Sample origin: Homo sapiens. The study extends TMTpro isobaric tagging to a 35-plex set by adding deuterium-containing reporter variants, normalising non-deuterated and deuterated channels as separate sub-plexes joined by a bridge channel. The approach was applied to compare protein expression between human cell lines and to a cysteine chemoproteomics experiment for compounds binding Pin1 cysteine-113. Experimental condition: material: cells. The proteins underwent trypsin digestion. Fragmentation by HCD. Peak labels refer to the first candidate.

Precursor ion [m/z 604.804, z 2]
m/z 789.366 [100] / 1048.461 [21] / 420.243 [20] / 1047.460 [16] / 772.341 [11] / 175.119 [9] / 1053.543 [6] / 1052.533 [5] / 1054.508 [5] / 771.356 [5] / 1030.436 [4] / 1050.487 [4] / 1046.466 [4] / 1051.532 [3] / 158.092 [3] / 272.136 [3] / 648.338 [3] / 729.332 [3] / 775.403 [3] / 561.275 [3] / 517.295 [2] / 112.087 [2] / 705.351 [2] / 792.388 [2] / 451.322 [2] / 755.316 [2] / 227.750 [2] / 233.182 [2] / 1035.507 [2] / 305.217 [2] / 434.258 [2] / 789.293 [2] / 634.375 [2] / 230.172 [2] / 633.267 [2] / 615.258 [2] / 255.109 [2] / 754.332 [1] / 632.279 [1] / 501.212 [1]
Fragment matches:
175.119 → y1
561.275 → y5
789.366 → y7
420.243 → b1
517.295 → b2
648.338 → b3
705.351 → b4
792.388 → b5
158.092 → y1-NH3
272.136 → y2-NH3
771.356 → y7-H2O
772.341 → y7-NH3
501.212 → int. PMGSQ
615.258 → int. PMGSQN
112.087 → immonium R-NH3
305.217 → whole tag
Peptide matches:
#1 [TMTpro]-DPMGSQNR (99%)
Modifications: a TMTpro tag on the N-terminus
Bonds covered: 6 of 7
Protein match: Dynamin-binding protein (DNMBP, Q6XZF7)
Position in protein: 1319-1326
Measured neutral mass: 1207.593 Da
Residues whose order the peaks leave open: Q6-N7